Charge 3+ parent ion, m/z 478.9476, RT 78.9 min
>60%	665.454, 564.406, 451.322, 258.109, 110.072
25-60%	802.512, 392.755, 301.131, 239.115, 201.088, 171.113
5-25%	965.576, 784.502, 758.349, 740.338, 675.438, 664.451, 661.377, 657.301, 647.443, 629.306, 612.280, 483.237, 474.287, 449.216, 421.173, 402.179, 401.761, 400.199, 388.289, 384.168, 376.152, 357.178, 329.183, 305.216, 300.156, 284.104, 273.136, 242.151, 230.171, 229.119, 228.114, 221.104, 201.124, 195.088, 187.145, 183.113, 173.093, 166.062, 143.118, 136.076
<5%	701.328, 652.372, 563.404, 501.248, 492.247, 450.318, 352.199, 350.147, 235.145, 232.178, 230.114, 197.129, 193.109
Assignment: LGAEVYHTLK(tmtpro)
Confidence in the match: high, 99%
Alternative assignments: -
Formula: C60[13C]7H108N14[15N]2O18; Theoretical neutral mass: 1433.8203 Da; Explained intensity: 81%; Backbone bonds with an ion: 8 of 9; Organism: Mus musculus
Explained peaks:
451.322  y1
564.406  y2
665.454  y3
802.512  y4
401.761  y4++
965.576  y5
661.377  y9++
171.113  b2
242.151  b3
647.443  y3-H2O
784.502  y4-H2O
392.755  y4-H2O++
474.287  y5-H2O++
652.372  y9-H2O++
143.118  a2
173.093  int(AE-CO)
201.088  int(AE)
201.124  int(EV-CO)
221.104  int(HT-H2O)
229.119  int(EV)
239.115  int(HT)
258.109  int(GAE)
273.136  int(YH-CO)
300.156  int(AEV)
301.131  int(YH)
352.199  int(HTL)
357.178  int(GAEV)
384.168  int(YHT-H2O)
400.199  int(VYH)
402.179  int(YHT)
501.248  int(VYHT)
110.072  immonium H
136.076  immonium Y
305.216  whole tag

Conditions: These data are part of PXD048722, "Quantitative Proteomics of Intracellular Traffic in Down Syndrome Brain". Source organism: Mus musculus. The study asks whether chronic fluoxetine treatment in young adulthood changes the synaptic proteome of the cerebral cortex in the Ts65Dn Down syndrome mouse model compared with euploid littermates. Male trisomic and euploid mice received fluoxetine or water from 28 to 88 days of age (4 per group), and synaptic fractions were compared by multiplexed quantitative proteomics. Experimental condition: strain: Ts65Dn x B6C3F1 offspring; material: cerebral cortex synaptic fraction; extract: Triton-insoluble synaptic fraction. Proteins were proteolysed with trypsin. What were the spectra measured on? Orbitrap Fusion.